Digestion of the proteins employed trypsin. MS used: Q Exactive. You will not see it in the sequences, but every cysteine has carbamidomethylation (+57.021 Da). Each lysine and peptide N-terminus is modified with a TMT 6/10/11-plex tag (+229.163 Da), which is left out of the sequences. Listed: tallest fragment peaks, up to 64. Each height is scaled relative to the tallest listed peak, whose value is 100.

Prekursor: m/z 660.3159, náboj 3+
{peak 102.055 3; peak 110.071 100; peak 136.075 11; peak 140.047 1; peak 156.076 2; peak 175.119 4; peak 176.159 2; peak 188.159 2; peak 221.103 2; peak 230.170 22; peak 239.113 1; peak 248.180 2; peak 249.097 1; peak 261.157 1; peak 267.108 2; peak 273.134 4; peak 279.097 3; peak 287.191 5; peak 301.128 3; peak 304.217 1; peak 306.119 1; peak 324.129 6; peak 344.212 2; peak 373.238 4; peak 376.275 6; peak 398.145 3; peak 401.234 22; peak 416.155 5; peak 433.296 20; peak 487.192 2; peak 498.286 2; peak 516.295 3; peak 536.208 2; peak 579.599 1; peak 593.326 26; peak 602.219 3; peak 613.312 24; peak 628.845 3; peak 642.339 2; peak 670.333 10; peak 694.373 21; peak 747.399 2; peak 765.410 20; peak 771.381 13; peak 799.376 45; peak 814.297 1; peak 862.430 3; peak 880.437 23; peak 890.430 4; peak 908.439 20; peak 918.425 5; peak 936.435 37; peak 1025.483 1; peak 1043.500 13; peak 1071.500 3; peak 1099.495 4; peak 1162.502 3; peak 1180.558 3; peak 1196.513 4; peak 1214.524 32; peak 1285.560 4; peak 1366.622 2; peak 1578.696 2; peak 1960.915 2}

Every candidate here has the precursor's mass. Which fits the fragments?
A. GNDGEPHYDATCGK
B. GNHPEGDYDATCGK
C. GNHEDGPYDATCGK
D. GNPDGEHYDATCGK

D - GNPDGEHYDATCGK. Ion matches (b and y): 16 for A, 14 for B, 14 for C and 20 for D.

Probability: 99%
Fragment annotation:
- 110.071: imm(H)
- 799.376: b_6+
- 936.435: b_7+
- 1214.524: b_9+
- 593.326: y_3+
- 613.312: b_4+
- 880.437: y_6+
- 230.170: tag ion
- 401.234: b_2+
- 694.373: y_4+
- 433.296: y_2+
- 908.439: a_7+
- 765.410: y_5+
- 771.381: a_6+
- 1043.500: y_7+
- 136.075: imm(Y)
- 670.333: b_5+
- 376.275: y_1+
- 324.129: internal GEH
- 918.425: b_7-H2O+
- 287.191: b_1+
- 416.155: internal HYD
- 1285.560: b_10+
- 1196.513: b_9-H2O+
- 273.134: internal HY-CO
- 373.238: a_2+
- 1099.495: b_8+
- 1071.500: a_8+
- 1180.558: y_8+
- 301.128: internal HY
- 279.097: internal YD
- 102.055: imm(E)
- 862.430: y_6-H2O+
- 498.286: b_3+
- 267.108: internal EH
- 1366.622: y_10+
- 1578.696: y_12+
- 487.192: internal GEHY
- 747.399: y_5-H2O+
- 536.208: internal PDGEH
- 642.339: a_5+
- 249.097: internal EH-H2O
- 306.119: internal GEH-H2O
- 239.113: internal EH-CO
- 1025.483: y_7-H2O+